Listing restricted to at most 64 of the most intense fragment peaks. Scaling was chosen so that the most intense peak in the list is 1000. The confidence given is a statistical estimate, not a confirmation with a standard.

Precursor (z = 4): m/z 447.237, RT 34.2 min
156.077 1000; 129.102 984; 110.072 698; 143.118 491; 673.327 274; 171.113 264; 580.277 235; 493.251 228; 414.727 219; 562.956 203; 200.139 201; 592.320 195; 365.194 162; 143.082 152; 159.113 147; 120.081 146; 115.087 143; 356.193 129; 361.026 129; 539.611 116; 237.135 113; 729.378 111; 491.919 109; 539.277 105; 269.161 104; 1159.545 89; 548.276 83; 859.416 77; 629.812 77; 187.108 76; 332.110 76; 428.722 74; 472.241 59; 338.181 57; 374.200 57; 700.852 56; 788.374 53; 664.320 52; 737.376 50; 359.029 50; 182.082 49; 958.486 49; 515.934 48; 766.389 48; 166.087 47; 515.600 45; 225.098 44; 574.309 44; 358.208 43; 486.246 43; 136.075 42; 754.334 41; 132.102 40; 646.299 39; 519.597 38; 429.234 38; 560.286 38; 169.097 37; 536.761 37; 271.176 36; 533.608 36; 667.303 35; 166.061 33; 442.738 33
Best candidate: VAAAKSVSEDVHVHSLH (0.99)
Molecular formula: C77H124N24O25 | Theoretical neutral mass: 1784.9169 Da | Matched intensity: 74% | Bonds covered: 16 of 16 | Protein: Acyl-coenzyme A thioesterase 8 (ACOT8, O14734) | Precursor neutral mass: 1784.919 Da | Cleavage: one end was not made by the enzyme | Residues the ladder does not order: none
Peak annotations:
* 156.08 = y1+
* 269.16 = y2+
* 356.19 = y3+
* 493.25 = y4+
* 592.32 = y5+
* 729.38 = y6+
* 365.19 = y6++
* 414.73 = y7++
* 472.24 = y8++
* 536.76 = y9++
* 1159.55 = y10+
* 580.28 = y10++
* 629.81 = y11++
* 673.33 = y12++
* 737.38 = y13++
* 491.92 = y13+++
* 515.60 = y14+++
* 539.28 = y15+++
* 562.96 = y16+++
* 171.11 = b2+
* 958.49 = b10+
* 338.18 = y3-H2O+
* 574.31 = y5-H2O+
* 664.32 = y12-H2O++
* 143.12 = a2+
* 442.74 = precursor-H2O++++
* 115.09 = internal AA-CO
* 143.08 = internal AA
* 159.11 = internal SV-CO
* 169.10 = internal SV-H2O
* 187.11 = internal SV
* 200.14 = internal AK
* 225.10 = internal HS
* 237.14 = internal VH
* 271.18 = internal AAK
* 332.11 = internal SED
* 358.21 = internal AAKS
* 110.07 = imm H
* 515.93 = y14+++ isotope
* 539.61 = y15+++ isotope

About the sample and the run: Source species: Homo sapiens. Recorded for this sample: material: prefrontal cortex, sarkosyl-insoluble filament extract; clinical group: FTLD-TDP type C; extract: sarkosyl-insoluble, chymotrypsin digest; fraction: 4. Peptides were generated by digestion with chymotrypsin. The measurements used Q Exactive Plus as the mass spectrometer and HCD for fragmentation.